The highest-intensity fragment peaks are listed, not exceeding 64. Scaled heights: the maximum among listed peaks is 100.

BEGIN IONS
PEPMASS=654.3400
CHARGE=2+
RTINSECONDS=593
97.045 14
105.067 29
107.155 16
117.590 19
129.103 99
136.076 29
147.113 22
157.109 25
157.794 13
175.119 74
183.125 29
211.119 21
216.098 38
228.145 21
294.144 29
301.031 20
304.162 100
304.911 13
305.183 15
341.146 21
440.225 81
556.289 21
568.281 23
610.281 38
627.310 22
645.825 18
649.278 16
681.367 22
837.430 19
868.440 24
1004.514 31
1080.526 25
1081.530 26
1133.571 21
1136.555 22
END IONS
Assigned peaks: 175.12 (y1 +R) | 304.16 (y2 +E) | 627.31 (y5 +PPE) | 868.44 (y7 +QI) | 1080.53 (y9 +PD) | 228.15 (b2 +RA) | 440.23 (b4 +PD) | 568.28 (b5 +Q) | 681.37 (b6 +I) | 1004.51 (b9 +PPE) | 1133.57 (b10 +E) | 157.11 (y1-H2O) | 610.28 (y5-NH3) | 211.12 (b2-NH3) | 645.83 (p-NH3^2+) | 341.15 (int(PDQ)) | 1081.53 (y9 isotope)
What it could be:
1) RAPDQIPPEER	high, 99%
Modified residues: none
Intensity explained: 56%
Neutral mass: 1306.665 Da
Residues whose order the peaks leave open: R1-A2, P3-D4, P7-E9

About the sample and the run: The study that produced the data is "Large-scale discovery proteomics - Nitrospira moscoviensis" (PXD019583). Taxonomy: Nitrospira moscoviensis. The sample: strain: M-1; genome: NZ_CP011801.1; material: cells; medium: NOB mineral salts medium with nitrite; setting: membrane bioreactor, steady state; extract: membrane protein fraction (DDM solubilised). The protease used was trypsin. The instrument used was Q Exactive.